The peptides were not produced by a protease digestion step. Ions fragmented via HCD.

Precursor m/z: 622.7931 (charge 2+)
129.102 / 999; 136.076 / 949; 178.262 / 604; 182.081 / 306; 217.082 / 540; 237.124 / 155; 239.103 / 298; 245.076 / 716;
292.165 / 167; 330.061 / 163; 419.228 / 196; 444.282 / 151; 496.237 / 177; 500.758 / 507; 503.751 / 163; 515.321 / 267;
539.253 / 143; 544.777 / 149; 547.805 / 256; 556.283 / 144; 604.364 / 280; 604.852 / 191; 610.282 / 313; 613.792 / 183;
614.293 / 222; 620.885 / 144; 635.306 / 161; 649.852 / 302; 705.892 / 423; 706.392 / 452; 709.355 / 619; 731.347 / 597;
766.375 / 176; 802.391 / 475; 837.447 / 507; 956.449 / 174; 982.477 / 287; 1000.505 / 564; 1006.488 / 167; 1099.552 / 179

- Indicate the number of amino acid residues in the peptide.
  Peptide length = 10 residues.

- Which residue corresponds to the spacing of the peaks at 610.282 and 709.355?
  Gap of 99.073 observed, consistent with residue mass 99.068 for valine (V).

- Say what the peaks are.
  182.081 = y1+ +Y, 239.103 = y2+ +G, 496.237 = y4+ +KE, 610.282 = y5+ +N, 709.355 = y6+ +V, 837.447 = y7+ +K, 419.228 = y7++, 1000.505 = y8+ +Y, 500.758 = y8++, 245.076 = b2+ +DE, 635.306 = b5+ +YKV, 1006.488 = b8+ +NKE, 503.751 = b8++, 556.283 = y9-H2O++, 731.347 = b6-H2O+, 217.082 = a2+, 613.792 = p-H2O++, 292.165 = internal-YK, 136.076 = immonium Y, 614.293 = p-H2O++ isotope

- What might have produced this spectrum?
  {"DEYKVNKEGY": "high"}

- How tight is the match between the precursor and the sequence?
  From the calculated m/z, 622.7933, an error of -0.3 ppm follows.